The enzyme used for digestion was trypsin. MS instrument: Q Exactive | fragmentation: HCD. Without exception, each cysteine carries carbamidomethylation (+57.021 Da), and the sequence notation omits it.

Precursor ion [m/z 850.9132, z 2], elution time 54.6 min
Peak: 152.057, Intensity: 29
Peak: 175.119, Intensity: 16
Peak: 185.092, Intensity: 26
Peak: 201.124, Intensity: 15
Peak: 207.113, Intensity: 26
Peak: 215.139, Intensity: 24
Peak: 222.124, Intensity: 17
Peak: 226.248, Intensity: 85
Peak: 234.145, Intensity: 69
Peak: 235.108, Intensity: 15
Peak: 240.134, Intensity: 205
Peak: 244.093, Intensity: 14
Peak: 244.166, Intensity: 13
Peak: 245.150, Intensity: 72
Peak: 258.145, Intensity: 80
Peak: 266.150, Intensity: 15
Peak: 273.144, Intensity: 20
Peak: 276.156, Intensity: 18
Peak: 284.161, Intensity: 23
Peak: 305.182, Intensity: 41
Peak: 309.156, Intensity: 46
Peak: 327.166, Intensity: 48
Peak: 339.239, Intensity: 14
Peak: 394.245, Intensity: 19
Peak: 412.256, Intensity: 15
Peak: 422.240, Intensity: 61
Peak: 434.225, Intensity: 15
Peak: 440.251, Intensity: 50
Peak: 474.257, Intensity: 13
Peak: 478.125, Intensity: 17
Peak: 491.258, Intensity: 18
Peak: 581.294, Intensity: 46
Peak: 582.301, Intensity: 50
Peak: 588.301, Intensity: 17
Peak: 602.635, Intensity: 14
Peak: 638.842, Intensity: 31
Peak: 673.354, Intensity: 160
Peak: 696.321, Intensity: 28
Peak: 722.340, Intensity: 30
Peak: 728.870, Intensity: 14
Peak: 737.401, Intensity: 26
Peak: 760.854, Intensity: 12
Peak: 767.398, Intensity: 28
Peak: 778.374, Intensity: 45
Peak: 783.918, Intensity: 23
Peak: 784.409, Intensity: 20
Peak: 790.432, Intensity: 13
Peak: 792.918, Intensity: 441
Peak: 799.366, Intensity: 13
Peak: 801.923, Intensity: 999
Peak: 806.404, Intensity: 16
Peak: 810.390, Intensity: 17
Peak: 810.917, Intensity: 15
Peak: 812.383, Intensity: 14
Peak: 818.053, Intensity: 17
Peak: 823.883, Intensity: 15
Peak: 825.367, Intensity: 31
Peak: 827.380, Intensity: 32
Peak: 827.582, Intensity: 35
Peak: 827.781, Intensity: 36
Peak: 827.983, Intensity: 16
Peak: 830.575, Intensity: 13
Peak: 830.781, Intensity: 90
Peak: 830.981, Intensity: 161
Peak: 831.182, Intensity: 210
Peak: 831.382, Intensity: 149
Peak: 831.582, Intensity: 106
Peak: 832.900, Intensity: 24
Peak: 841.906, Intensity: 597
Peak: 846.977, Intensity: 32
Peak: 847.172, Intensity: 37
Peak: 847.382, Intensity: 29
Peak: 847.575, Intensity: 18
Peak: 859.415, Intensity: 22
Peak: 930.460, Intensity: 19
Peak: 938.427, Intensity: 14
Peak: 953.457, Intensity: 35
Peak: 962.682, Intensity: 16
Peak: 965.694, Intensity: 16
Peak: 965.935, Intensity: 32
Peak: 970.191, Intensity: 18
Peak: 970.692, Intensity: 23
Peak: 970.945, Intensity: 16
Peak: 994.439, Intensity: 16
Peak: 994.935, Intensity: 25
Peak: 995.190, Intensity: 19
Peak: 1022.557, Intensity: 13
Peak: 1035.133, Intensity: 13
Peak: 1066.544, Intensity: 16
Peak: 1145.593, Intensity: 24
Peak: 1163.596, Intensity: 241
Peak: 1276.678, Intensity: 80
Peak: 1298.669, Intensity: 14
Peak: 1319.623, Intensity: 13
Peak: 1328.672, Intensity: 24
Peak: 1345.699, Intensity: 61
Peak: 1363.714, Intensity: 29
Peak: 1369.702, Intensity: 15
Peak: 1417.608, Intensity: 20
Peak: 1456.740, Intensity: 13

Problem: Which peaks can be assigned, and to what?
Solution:
y2+ 234.15
b2-H2O+ 240.13
b2+ 258.15
y3+ 305.18
b3-H3PO4+ 327.17
PLK internal 339.24
y4+ 434.23
b4-H3PO4+ 440.25
y5+ 581.29
y10++ 582.30
y11++ 638.84
y12-H3PO4++ 673.35
y6+ 696.32
y12++ 722.34
b13-H3PO4++ 728.87
y13-H3PO4++ 737.40
precursor-H3PO4++ 801.92
y7+ 825.37
precursor-H2O++ 841.91
y8+ 953.46
b9-H3PO4+ 1022.56
y9+ 1066.54
y10-H2O+ 1145.59
y10+ 1163.60
y11+ 1276.68
b11-H3PO4+ 1298.67
y12-H3PO4+ 1345.70
b12-H3PO4+ 1369.70
b13-H3PO4+ 1456.74

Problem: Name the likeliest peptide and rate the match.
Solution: EKS[Phospho]LPLKEDFEASK - 0.99

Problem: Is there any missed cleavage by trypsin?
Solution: No cut occurred after K2 and K7, so the count is 2.